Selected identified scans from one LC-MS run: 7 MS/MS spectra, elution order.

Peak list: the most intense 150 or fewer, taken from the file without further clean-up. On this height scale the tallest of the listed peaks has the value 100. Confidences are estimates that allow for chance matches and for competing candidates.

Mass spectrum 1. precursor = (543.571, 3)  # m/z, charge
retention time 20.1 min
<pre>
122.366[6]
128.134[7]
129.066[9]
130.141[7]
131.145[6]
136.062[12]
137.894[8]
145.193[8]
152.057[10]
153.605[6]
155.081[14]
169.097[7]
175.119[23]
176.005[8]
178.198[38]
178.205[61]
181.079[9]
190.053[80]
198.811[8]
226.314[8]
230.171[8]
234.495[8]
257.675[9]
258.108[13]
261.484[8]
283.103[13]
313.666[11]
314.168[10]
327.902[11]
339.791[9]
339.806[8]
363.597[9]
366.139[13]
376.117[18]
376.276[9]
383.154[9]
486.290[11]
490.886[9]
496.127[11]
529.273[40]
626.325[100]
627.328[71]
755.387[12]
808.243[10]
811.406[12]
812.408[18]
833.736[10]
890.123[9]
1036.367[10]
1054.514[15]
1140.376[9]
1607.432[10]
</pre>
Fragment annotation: y1 at 175.119, y5 at 529.273, y6 at 626.325, y6^2+ at 313.666, y8 at 811.406, b1 at 190.053, b3 at 376.117, b4-64 at 383.154, internal-EGA at 258.108, tag reporter at 128.134, tag reporter at 130.141, tag reporter at 131.145, y6 13C at 627.328
Likeliest peptide: [Acetyl]-M[Oxidation]EGAEGNAGQPGPAER (confidence 0.90)
Theoretical neutral mass: 1627.6896 Da
Matched intensity: 46%
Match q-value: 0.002
Organism: Mus musculus

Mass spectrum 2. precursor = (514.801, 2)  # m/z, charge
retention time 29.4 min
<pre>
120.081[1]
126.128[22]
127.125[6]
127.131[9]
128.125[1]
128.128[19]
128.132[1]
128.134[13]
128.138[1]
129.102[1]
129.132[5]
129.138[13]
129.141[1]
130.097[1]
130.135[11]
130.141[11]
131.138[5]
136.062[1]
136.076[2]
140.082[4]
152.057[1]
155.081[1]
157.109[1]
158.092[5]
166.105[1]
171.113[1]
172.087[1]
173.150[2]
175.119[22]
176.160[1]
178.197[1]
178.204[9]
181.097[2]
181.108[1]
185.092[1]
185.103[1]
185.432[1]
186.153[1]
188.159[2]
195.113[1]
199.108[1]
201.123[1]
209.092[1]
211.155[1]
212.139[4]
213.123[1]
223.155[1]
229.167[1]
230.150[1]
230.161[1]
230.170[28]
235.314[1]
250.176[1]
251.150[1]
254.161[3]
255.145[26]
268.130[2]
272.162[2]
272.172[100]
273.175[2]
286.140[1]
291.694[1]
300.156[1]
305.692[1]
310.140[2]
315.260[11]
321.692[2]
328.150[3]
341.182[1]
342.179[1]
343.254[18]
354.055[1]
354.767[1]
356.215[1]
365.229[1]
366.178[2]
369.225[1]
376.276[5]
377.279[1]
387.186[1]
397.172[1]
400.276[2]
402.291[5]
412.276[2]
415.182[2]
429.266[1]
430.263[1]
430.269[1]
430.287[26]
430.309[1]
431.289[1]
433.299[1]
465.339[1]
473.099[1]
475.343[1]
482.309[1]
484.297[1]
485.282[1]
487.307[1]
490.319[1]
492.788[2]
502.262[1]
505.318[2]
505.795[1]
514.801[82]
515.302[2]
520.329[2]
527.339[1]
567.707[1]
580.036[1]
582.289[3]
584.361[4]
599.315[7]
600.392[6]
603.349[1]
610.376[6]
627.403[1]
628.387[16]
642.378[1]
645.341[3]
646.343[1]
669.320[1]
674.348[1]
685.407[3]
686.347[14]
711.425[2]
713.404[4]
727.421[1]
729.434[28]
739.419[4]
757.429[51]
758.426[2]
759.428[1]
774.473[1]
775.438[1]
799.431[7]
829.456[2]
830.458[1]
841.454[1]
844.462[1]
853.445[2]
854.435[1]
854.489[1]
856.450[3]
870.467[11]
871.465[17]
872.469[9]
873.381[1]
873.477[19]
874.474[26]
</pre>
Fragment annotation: y1 at 175.119, y2 at 272.172, y4 at 502.262, y5 at 599.315, y6 at 686.347, b1 at 343.254, b2 at 430.287, b3 at 527.339, b4 at 628.387, b5 at 757.429, b6 at 854.489, y1-18 at 157.109, y1-17 at 158.092, y2-18 at 254.161, y2-17 at 255.145, y5-17 at 582.289, y6-17 at 669.320, b2-18 at 412.276, b4-18 at 610.376, b5-18 at 739.419, a1 at 315.260, a2 at 402.291, a4 at 600.392, a5 at 729.434, parent-18^2+ at 505.795, parent^2+ at 514.801, internal-PT-28 at 171.113, internal-PT-18 at 181.097, internal-SP at 185.092, internal-PT at 199.108, internal-SPT-18 at 268.130, internal-SPT at 286.140, internal-PTE-18 at 310.140, internal-PTE at 328.150, internal-SPTE at 415.182, intact tag at 230.170, tag reporter at 126.128, tag reporter at 127.125, tag reporter at 127.131, tag reporter at 128.125, tag reporter at 128.128, tag reporter at 128.132, tag reporter at 128.134, tag reporter at 128.138, tag reporter at 129.132, tag reporter at 129.138, tag reporter at 129.141, tag reporter at 130.135, tag reporter at 130.141, tag reporter at 131.138, y2 13C at 273.175, b2 13C at 431.289, parent^2+ 13C at 515.302, b5 13C at 758.426, b5 13C2 at 759.428
Likeliest peptide: [TMT6plex]-LSPTEPR (confidence 0.99)
Theoretical neutral mass: 1027.5865 Da
Matched intensity: 75%
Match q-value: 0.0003

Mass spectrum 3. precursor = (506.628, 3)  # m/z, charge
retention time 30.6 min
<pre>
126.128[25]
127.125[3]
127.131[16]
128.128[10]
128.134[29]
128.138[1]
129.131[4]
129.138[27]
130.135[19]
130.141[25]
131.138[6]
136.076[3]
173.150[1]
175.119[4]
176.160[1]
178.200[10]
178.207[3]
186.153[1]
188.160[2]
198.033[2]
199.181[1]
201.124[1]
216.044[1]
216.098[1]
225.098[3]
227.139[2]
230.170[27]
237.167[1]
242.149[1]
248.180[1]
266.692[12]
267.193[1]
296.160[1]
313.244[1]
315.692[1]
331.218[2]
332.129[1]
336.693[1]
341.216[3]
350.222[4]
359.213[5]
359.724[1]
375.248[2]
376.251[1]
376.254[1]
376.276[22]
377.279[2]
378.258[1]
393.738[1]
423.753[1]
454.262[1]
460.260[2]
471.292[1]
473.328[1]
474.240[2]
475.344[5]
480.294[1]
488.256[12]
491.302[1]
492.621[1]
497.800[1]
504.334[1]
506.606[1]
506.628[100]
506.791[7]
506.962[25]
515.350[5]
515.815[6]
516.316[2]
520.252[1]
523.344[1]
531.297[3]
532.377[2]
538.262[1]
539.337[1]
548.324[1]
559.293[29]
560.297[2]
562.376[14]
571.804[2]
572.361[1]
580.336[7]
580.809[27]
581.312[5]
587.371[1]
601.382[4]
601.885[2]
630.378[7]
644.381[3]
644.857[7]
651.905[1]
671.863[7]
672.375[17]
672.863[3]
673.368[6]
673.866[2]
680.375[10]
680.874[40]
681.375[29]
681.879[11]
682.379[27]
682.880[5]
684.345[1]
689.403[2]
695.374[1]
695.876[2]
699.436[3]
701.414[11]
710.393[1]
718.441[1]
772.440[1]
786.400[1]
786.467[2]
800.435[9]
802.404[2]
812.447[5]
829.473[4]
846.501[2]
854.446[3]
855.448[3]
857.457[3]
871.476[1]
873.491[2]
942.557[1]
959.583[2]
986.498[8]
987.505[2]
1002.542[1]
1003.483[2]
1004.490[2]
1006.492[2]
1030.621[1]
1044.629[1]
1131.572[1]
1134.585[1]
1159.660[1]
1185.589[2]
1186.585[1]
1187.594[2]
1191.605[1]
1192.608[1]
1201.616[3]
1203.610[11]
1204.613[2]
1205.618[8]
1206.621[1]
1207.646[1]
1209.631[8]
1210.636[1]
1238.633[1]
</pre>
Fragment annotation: y1 at 376.276, y2 at 532.377, y2^2+ at 266.692, y4 at 718.441, y4^2+ at 359.724, y5 at 846.501, y5^2+ at 423.753, y6 at 959.583, y6^2+ at 480.294, y7 at 1030.621, y7^2+ at 515.815, y8 at 1159.660, y8^2+ at 580.336, b1 at 359.213, b2 at 488.256, b3 at 559.293, b4 at 672.375, b5 at 800.435, b6 at 871.476, b7 at 986.498, b8^2+ at 571.804, y2-17 at 515.350, y3-17 at 630.378, y3-17^2+ at 315.692, y4-17 at 701.414, y5-17 at 829.473, y6-17 at 942.557, y6-18^2+ at 471.292, b6-17 at 854.446, a1 at 331.218, a2 at 460.260, a3 at 531.297, a4 at 644.381, a5 at 772.440, parent^3+ at 506.628, intact tag at 230.170, tag reporter at 126.128, tag reporter at 127.125, tag reporter at 127.131, tag reporter at 128.128, tag reporter at 128.134, tag reporter at 128.138, tag reporter at 129.131, tag reporter at 129.138, tag reporter at 130.135, tag reporter at 130.141, tag reporter at 131.138, y2^2+ 13C at 267.193, y1 13C at 377.279, parent^3+ 13C at 506.962, y7^2+ 13C at 516.316, b3 13C at 560.297, b6-17 13C at 855.448, b7 13C at 987.505
Likeliest peptide: [TMT6plex]-EEALQADRK[TMT6plex] (confidence 0.99)
Theoretical neutral mass: 1516.8615 Da
Matched intensity: 59%
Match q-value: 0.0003
Organism: Mus musculus

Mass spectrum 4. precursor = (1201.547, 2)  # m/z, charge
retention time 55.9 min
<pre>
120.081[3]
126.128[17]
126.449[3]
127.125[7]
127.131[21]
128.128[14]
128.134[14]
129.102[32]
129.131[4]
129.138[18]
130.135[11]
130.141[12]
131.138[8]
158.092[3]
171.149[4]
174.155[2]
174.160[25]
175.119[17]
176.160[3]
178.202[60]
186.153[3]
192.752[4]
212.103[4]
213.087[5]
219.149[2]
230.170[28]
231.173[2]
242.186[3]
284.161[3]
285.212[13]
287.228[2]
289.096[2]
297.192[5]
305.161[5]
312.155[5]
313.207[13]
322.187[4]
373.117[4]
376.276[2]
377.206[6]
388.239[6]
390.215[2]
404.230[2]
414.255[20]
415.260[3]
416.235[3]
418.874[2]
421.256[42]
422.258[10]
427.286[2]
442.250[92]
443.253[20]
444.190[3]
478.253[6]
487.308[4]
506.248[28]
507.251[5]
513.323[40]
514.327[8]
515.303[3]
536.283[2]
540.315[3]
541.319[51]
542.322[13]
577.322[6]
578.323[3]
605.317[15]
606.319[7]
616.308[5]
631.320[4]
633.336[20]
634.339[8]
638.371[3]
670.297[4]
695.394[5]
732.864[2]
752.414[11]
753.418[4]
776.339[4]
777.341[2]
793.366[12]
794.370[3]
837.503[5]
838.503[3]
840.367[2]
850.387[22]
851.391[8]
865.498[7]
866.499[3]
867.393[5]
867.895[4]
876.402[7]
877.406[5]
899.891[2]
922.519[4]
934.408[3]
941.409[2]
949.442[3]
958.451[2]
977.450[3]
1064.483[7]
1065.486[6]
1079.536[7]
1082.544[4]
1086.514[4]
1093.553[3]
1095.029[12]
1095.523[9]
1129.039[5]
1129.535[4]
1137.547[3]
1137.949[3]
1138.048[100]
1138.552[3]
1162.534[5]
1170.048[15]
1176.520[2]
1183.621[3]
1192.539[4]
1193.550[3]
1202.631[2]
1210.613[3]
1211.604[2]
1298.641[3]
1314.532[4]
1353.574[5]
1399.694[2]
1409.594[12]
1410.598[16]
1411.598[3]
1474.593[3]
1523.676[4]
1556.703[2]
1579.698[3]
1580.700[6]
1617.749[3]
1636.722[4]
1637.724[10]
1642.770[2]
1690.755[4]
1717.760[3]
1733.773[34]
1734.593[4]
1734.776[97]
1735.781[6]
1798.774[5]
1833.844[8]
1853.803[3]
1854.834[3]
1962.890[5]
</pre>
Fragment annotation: y1 at 175.119, y2 at 322.187, y3 at 421.256, y4 at 536.283, y5 at 633.336, y6 at 793.366, b1 at 377.206, b2 at 506.248, b3 at 605.317, y1-17 at 158.092, y2-17 at 305.161, y3-17 at 404.230, y5-17 at 616.308, y6-17 at 776.339, y7-64 at 876.402, y8-64 at 977.450, y9-64 at 1064.483, y12-64 at 1409.594, y14-64 at 1579.698, y15-64 at 1636.722, y16-64 at 1733.773, b2-64 at 442.250, b3-64 at 541.319, b4-64 at 638.371, b5-64 at 695.394, b6-64 at 752.414, b7-64 at 865.498, b8-64 at 922.519, b9-64 at 1082.544, b10-64 at 1210.613, a2 at 478.253, a3 at 577.322, parent-18^2+ at 1192.539, F immonium at 120.081, intact tag at 230.170, tag reporter at 126.128, tag reporter at 127.125, tag reporter at 127.131, tag reporter at 128.128, tag reporter at 128.134, tag reporter at 129.131, tag reporter at 129.138, tag reporter at 130.135, tag reporter at 130.141, tag reporter at 131.138, intact tag 13C at 231.173, y3 13C at 422.258, b2-64 13C at 443.253, b2 13C at 507.251, b3-64 13C at 542.322, a3 13C at 578.323, b3 13C at 606.319, y5 13C at 634.339, b6-64 13C at 753.418, y6-17 13C at 777.341, y6 13C at 794.370, b7-64 13C at 866.499, y7-64 13C at 877.406, y9-64 13C at 1065.486, y12-64 13C at 1410.598, y12-64 13C2 at 1411.598
Likeliest peptide: [TMT6plex]-M[Oxidation]EVPGGIGC[Carbamidomethyl]QSTM[Oxidation]C[Carbamidomethyl]PDVFR (confidence 0.90); [TMT6plex]-M[Oxidation]EVP[Oxidation]GGIGC[Carbamidomethyl]QSTMC[Carbamidomethyl]PDVFR (confidence 0.10)
The doubt is over which residue is modified.
Theoretical neutral mass: 2401.0738 Da
Matched intensity: 49%
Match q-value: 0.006
Organism: Mus musculus

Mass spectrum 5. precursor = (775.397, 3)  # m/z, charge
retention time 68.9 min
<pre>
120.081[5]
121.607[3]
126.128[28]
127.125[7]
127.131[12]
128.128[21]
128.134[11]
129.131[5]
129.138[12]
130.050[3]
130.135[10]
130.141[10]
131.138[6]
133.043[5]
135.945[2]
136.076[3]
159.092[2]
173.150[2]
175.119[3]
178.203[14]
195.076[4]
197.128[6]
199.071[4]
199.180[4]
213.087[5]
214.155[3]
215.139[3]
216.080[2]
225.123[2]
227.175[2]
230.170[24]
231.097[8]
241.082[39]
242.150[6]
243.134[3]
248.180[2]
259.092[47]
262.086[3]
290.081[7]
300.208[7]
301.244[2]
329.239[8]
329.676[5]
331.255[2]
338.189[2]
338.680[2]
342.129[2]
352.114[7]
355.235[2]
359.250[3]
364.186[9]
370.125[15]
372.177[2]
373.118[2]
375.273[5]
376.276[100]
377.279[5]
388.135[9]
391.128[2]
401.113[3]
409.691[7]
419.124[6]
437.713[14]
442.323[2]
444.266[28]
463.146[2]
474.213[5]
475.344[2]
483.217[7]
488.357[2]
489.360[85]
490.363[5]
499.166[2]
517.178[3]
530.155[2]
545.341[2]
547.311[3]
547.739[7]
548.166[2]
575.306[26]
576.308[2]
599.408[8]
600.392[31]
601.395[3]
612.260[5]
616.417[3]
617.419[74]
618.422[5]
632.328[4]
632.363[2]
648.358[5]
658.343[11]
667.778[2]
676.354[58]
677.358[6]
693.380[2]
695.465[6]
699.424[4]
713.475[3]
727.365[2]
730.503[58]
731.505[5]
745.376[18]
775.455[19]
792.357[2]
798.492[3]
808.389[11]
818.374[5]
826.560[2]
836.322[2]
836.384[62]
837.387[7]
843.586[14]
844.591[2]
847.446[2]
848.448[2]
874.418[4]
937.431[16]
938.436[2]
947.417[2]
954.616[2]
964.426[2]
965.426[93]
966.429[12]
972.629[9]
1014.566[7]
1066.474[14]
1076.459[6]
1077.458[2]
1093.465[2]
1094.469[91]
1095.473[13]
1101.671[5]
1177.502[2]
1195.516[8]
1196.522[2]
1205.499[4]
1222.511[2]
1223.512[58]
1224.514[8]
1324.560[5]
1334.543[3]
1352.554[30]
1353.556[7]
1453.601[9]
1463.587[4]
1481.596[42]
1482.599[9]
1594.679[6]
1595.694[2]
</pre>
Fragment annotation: y1 at 376.276, y2 at 489.360, y3 at 617.419, y4 at 730.503, y5 at 843.586, y6 at 972.629, y7 at 1101.671, b1 at 329.239, b2 at 444.266, b3 at 575.306, b4 at 676.354, b5 at 836.384, b6 at 965.426, b7 at 1094.469, b8 at 1223.512, b9 at 1352.554, b10 at 1481.596, b11 at 1594.679, y1-17 at 359.250, y3-18 at 599.408, y3-17 at 600.392, y4-17 at 713.475, y5-17 at 826.560, y6-18 at 954.616, b4-18 at 658.343, b5-18 at 818.374, b6-18 at 947.417, b7-18 at 1076.459, b8-18 at 1205.499, b9-18 at 1334.543, b10-18 at 1463.587, a1 at 301.244, a3 at 547.311, a4 at 648.358, a5 at 808.389, a6 at 937.431, a7 at 1066.474, a8 at 1195.516, a9 at 1324.560, a10 at 1453.601, internal-LL-28 at 199.180, internal-LQ-28 at 214.155, internal-EL-28 at 215.139, internal-EL-18 at 225.123, internal-LL at 227.175, internal-EE-28 at 231.097, internal-EE-18 at 241.082, internal-LQ at 242.150, internal-EL at 243.134, internal-EE at 259.092, internal-TC[Carbamidomethyl] at 262.086, internal-C[Carbamidomethyl]E at 290.081, internal-LLQ at 355.235, internal-EEE-18 at 370.125, internal-EEL at 372.177, internal-TC[Carbamidomethyl]E-18 at 373.118, internal-EEE at 388.135, internal-TC[Carbamidomethyl]E at 391.128, internal-C[Carbamidomethyl]EE-18 at 401.113, internal-C[Carbamidomethyl]EE at 419.124, internal-EEEE at 517.178, internal-C[Carbamidomethyl]EEE at 548.166, C(cam) immonium at 133.043, intact tag at 230.170, tag reporter at 126.128, tag reporter at 127.125, tag reporter at 127.131, tag reporter at 128.128, tag reporter at 128.134, tag reporter at 129.131, tag reporter at 129.138, tag reporter at 130.135, tag reporter at 130.141, tag reporter at 131.138, y1 13C at 377.279, y2 13C at 490.363, b3 13C at 576.308, y3-17 13C at 601.395, y3 13C at 618.422, b4 13C at 677.358, y4 13C at 731.505, b5 13C at 837.387, y5 13C at 844.591, a6 13C at 938.436, b6 13C at 966.429, b7-18 13C at 1077.458, b7 13C at 1095.473, a8 13C at 1196.522, b8 13C at 1224.514, b9 13C at 1353.556, b10 13C at 1482.599, b11 13C at 1595.694
Likeliest peptide: [TMT6plex]-VDMTC[Carbamidomethyl]EEEEELLQLK[TMT6plex] (confidence 0.99)
Theoretical neutral mass: 2323.1693 Da
Matched intensity: 85%
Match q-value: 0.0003
Organism: Mus musculus

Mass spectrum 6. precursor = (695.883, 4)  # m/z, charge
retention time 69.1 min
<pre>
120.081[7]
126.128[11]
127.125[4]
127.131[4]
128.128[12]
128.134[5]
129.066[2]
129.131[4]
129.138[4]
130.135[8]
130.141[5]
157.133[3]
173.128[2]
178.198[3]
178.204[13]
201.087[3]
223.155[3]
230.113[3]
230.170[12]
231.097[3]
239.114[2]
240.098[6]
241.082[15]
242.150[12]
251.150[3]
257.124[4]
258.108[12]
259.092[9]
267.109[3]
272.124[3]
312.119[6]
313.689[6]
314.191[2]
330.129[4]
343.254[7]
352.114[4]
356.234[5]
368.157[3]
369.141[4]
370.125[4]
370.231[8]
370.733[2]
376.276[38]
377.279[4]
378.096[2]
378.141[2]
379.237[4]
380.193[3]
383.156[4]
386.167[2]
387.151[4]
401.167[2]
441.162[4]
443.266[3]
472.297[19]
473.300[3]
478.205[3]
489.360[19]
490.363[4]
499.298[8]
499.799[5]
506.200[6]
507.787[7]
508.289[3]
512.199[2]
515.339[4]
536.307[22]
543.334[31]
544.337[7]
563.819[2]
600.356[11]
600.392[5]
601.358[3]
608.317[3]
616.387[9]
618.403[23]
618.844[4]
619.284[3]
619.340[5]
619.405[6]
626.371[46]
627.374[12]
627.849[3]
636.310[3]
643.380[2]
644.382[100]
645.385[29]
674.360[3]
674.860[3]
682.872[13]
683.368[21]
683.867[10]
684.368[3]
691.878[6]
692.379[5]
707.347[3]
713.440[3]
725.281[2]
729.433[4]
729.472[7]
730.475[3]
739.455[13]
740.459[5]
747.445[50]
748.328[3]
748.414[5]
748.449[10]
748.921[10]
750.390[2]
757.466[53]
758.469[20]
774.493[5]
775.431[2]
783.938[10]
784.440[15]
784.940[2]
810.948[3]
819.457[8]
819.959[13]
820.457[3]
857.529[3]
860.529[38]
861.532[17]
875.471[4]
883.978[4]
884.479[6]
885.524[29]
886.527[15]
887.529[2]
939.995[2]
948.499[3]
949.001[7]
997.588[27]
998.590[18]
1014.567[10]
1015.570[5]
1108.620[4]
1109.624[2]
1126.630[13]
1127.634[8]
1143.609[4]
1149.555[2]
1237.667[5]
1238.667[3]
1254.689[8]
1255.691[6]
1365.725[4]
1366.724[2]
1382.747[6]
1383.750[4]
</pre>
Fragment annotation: y1 at 376.276, y2 at 489.360, y3 at 618.403, y4 at 747.445, y5 at 860.529, y6 at 997.588, y6^2+ at 499.298, y7 at 1126.630, y7^2+ at 563.819, y8 at 1254.689, y8^2+ at 627.849, y9 at 1382.747, y9^2+ at 691.878, y10^2+ at 748.414, y11^2+ at 783.938, y12^2+ at 819.457, y13^2+ at 883.978, y14^2+ at 948.499, b1 at 343.254, b2 at 472.297, b3 at 543.334, b4 at 644.382, b5 at 757.466, b6 at 885.524, b7 at 1014.567, b8 at 1143.609, y3-18 at 600.392, y4-18 at 729.433, y7-18 at 1108.620, y8-17 at 1237.667, y8-18^2+ at 618.844, y8-17^2+ at 619.340, y9-17 at 1365.725, y9-18^2+ at 682.872, y9-17^2+ at 683.368, y11-17^2+ at 775.431, y12-17^2+ at 810.948, y13-17^2+ at 875.471, y14-17^2+ at 939.995, b4-18 at 626.371, b5-18 at 739.455, a3 at 515.339, a4 at 616.387, a5 at 729.472, a6 at 857.529, internal-EA at 201.087, internal-HL-28 at 223.155, internal-QE-28 at 230.113, internal-EE-28 at 231.097, internal-EH-28 at 239.114, internal-QE-18 at 240.098, internal-EE-18 at 241.082, internal-LQ at 242.150, internal-HL at 251.150, internal-QQ at 257.124, internal-QE at 258.108, internal-EE at 259.092, internal-EH at 267.109, internal-EAA at 272.124, internal-EEA-18 at 312.119, internal-EEA at 330.129, internal-QQE-18 at 368.157, internal-QEE-18 at 369.141, internal-EHL at 380.193, internal-QQE at 386.167, internal-QEE at 387.151, internal-EEAA at 401.167, intact tag at 230.170, tag reporter at 126.128, tag reporter at 127.125, tag reporter at 127.131, tag reporter at 128.128, tag reporter at 128.134, tag reporter at 129.131, tag reporter at 129.138, tag reporter at 130.135, tag reporter at 130.141, y1 13C at 377.279, b2 13C at 473.300, y2 13C at 490.363, y6^2+ 13C at 499.799, b3 13C at 544.337, b4-18 13C at 627.374, b4 13C at 645.385, y9-17^2+ 13C at 683.867, y9-17^2+ 13C2 at 684.368, y9^2+ 13C at 692.379, a5 13C at 730.475, b5-18 13C at 740.459, y4 13C at 748.449, b5 13C at 758.469, y11^2+ 13C at 784.440, y11^2+ 13C2 at 784.940, y12^2+ 13C at 819.959, y12^2+ 13C2 at 820.457, y5 13C at 861.532, y13^2+ 13C at 884.479, b6 13C at 886.527, b6 13C2 at 887.529, y6 13C at 998.590, b7 13C at 1015.570, y7-18 13C at 1109.624, y7 13C at 1127.634, y8-17 13C at 1238.667, y8 13C at 1255.691, y9-17 13C at 1366.724, y9 13C at 1383.750
Likeliest peptide: [TMT6plex]-LEATLQEEAAIQQEHLEELK[TMT6plex] (confidence 0.99)
Theoretical neutral mass: 2779.5009 Da
Matched intensity: 85%
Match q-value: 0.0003
Organism: Mus musculus

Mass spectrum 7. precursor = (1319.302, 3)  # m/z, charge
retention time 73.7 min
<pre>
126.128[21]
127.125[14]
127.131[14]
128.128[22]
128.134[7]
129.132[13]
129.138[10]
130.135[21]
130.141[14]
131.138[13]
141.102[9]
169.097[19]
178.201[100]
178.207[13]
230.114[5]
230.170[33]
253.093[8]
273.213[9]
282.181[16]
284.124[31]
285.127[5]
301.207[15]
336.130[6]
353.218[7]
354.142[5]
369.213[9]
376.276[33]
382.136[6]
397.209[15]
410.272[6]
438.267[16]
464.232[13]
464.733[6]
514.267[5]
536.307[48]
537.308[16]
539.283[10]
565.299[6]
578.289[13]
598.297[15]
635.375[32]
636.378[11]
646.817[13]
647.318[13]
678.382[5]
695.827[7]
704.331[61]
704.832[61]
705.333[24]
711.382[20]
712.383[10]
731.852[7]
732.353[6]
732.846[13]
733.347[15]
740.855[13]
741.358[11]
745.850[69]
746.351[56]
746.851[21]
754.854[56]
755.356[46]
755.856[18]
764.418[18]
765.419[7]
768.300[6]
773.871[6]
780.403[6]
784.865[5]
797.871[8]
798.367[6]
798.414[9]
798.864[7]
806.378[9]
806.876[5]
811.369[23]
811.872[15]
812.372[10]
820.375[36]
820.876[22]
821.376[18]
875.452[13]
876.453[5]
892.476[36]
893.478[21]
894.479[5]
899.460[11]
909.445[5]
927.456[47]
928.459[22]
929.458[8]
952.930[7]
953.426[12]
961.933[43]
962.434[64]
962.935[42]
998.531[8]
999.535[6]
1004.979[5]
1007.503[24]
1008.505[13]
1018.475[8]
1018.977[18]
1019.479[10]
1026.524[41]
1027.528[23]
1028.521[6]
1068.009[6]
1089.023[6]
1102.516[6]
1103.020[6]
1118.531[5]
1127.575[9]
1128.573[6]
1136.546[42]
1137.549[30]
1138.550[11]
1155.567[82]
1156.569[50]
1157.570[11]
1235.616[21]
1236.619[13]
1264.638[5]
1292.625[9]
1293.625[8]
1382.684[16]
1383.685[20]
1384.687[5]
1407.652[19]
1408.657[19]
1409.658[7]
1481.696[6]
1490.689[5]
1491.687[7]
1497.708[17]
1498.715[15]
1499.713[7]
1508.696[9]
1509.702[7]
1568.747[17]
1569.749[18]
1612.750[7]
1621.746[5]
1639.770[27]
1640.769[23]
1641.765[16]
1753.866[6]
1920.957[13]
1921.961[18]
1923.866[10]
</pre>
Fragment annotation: y1 at 376.276, y2 at 536.307, y3 at 635.375, y4 at 764.418, y5 at 892.476, y6 at 1007.503, y7 at 1136.546, y8 at 1235.616, y9 at 1382.684, y10 at 1497.708, y11 at 1568.747, y15 at 1920.957, b1 at 301.207, b2 at 438.267, b3 at 598.297, b4 at 711.382, b5 at 798.414, b6 at 927.456, b6^2+ at 464.232, b7 at 1026.524, b8 at 1155.567, b8^2+ at 578.289, b9 at 1292.625, b9^2+ at 646.817, b10 at 1407.652, b10^2+ at 704.331, b11 at 1508.696, b11^2+ at 754.854, b12^2+ at 820.375, b15^2+ at 961.933, b16^2+ at 1018.475, b18^2+ at 1102.516, y5-17 at 875.452, y7-18 at 1118.531, b5-18 at 780.403, b6-18 at 909.445, b11-18 at 1490.689, b11-18^2+ at 745.850, b12-18^2+ at 811.369, b15-18^2+ at 952.930, a1 at 273.213, a2 at 410.272, a6 at 899.460, a7 at 998.531, a8 at 1127.575, a9 at 1264.638, internal-PA-28 at 141.102, internal-PA at 169.097, internal-HD at 253.093, internal-LPA at 282.181, internal-PAD at 284.124, internal-HDT-18 at 336.130, internal-PAIA at 353.218, internal-HDT at 354.142, internal-EHD at 382.136, internal-PADL at 397.209, internal-PAIAAD at 539.283, internal-PADLPA at 565.299, intact tag at 230.170, tag reporter at 126.128, tag reporter at 127.125, tag reporter at 127.131, tag reporter at 128.128, tag reporter at 128.134, tag reporter at 129.132, tag reporter at 129.138, tag reporter at 130.135, tag reporter at 130.141, tag reporter at 131.138, internal-PAD 13C at 285.127, b6^2+ 13C at 464.733, y2 13C at 537.308, y3 13C at 636.378, b9^2+ 13C at 647.318, b10^2+ 13C at 704.832, b10^2+ 13C2 at 705.333, b4 13C at 712.383, b11-18^2+ 13C at 746.351, b11-18^2+ 13C2 at 746.851, b11^2+ 13C at 755.356, b11^2+ 13C2 at 755.856, y4 13C at 765.419, b12-18^2+ 13C at 811.872, b12-18^2+ 13C2 at 812.372, b12^2+ 13C at 820.876, b12^2+ 13C2 at 821.376, y5-17 13C at 876.453, y5 13C at 893.478, y5 13C2 at 894.479, b6 13C at 928.459, b6 13C2 at 929.458, b15-18^2+ 13C at 953.426, b15^2+ 13C at 962.434, b15^2+ 13C2 at 962.935, a7 13C at 999.535, y6 13C at 1008.505, b16^2+ 13C at 1018.977, b16^2+ 13C2 at 1019.479, b7 13C at 1027.528, b18^2+ 13C at 1103.020, a8 13C at 1128.573, y7 13C at 1137.549, y7 13C2 at 1138.550, b8 13C at 1156.569, b8 13C2 at 1157.570, y8 13C at 1236.619, b9 13C at 1293.625, y9 13C at 1383.685, y9 13C2 at 1384.687, b10 13C at 1408.657, b10 13C2 at 1409.658, b11-18 13C at 1491.687, y10 13C at 1498.715, y10 13C2 at 1499.713, b11 13C at 1509.702, y11 13C at 1569.749, y15 13C at 1921.961
Likeliest peptide: [TMT6plex]-AHC[Carbamidomethyl]LSEVEHDTMPADLPAIAADFVEDQEVC[Carbamidomethyl]K[TMT6plex] (confidence 0.99)
Theoretical neutral mass: 3954.8844 Da
Matched intensity: 85%
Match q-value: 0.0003
Organism: Mus musculus

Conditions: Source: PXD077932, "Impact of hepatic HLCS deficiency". The origin of the sample is Mus musculus. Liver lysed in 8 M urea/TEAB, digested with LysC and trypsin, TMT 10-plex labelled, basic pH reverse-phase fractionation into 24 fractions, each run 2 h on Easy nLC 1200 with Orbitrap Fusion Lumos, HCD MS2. Sample conditions: run type: fraction series; material: liver; genotype: Hlcs floxed; time: 24 h fasted; tmt mix: eGFP-injected control and iCre-injected Hlcs liver knockout; fraction: 18. Protease: trypsin. Mass spectrometer: Orbitrap Fusion Lumos. Fragmentation method: HCD.